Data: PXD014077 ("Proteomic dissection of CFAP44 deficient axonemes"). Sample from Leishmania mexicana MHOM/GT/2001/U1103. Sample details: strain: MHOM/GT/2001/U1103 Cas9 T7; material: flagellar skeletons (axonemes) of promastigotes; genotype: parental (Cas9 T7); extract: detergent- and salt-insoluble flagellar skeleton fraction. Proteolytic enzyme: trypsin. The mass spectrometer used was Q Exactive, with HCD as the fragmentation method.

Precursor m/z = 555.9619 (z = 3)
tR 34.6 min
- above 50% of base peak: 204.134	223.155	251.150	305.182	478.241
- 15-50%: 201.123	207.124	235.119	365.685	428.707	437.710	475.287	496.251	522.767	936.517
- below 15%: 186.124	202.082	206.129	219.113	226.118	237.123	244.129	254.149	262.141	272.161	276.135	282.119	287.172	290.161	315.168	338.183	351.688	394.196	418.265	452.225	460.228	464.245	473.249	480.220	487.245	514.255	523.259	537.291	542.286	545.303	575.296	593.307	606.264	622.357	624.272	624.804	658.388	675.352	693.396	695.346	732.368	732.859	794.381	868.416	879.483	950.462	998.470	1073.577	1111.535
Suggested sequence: HLSASPHGSVAFGLTGK
Conf.: secure, 99%
Other candidates: nothing close
Explained intensity: 79%
Backbone bonds with an ion: 13 of 16
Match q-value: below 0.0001
Precursor neutral mass: 1664.864 Da
Marked peaks:
| m/z | ion |
|---|---|
| 186.124 | y2-H2O |
| 201.123 | y4-NH3^2 |
| 204.134 | y2 |
| 207.124 | internal PH-CO |
| 219.113 | internal AF |
| 223.155 | a2 |
| 226.118 | internal GSV-H2O |
| 235.119 | internal PH |
| 244.129 | internal GSV |
| 251.150 | b2 |
| 254.149 | internal LSA-H2O |
| 272.161 | internal LSA |
| 276.135 | internal AFG |
| 282.119 | internal HGS |
| 287.172 | y3-H2O |
| 305.182 | y3 |
| 315.168 | internal GSVA |
| 338.183 | b3 |
| 365.685 | b7^2 |
| 394.196 | b8^2 |
| 418.265 | y4 |
| 428.707 | b9-H2O^2 |
| 437.710 | b9^2 |
| 475.287 | y5 |
| 478.241 | b5-H2O |
| 487.245 | b10^2 |
| 496.251 | b5 |
| 522.767 | b11^2 |
| 537.291 | y11^2 |
| 575.296 | b6-H2O |
| 593.307 | b6 |
| 622.357 | y6 |
| 624.804 | b13^2 |
| 693.396 | y7 |
| 936.517 | y10 |
| 1073.577 | y11 |